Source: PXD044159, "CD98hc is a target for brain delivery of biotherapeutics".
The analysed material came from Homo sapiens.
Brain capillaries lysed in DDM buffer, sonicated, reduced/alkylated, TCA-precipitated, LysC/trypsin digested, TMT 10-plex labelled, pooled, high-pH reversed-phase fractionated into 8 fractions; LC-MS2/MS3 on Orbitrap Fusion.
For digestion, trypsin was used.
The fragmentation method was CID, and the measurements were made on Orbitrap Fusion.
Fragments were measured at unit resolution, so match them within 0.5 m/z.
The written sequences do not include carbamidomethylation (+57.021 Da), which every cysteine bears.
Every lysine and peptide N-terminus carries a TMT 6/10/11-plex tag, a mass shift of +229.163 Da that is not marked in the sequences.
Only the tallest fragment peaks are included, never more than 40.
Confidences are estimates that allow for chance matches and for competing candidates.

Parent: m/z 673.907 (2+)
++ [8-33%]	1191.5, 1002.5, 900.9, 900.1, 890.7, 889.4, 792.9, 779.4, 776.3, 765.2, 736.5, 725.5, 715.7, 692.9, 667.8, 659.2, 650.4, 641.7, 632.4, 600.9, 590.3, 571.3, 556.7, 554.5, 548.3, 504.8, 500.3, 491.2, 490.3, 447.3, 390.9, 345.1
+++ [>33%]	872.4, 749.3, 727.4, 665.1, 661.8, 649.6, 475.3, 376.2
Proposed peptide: DILWDVK (confidence 0.99)
Modified residues: only the fixed ones
Explained intensity: 34%
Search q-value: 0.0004
Protein match: Leucine--tRNA ligase, mitochondrial (LARS2, Q15031)
Species: Homo sapiens
Peak labels:
m/z 345.1: b1
m/z 376.2: y1
m/z 475.3: y2
m/z 571.3: b3
m/z 590.3: y3
m/z 665.1: p-H2O^2+
m/z 776.3: y4
m/z 872.4: b5
m/z 889.4: y5
m/z 1002.5: y6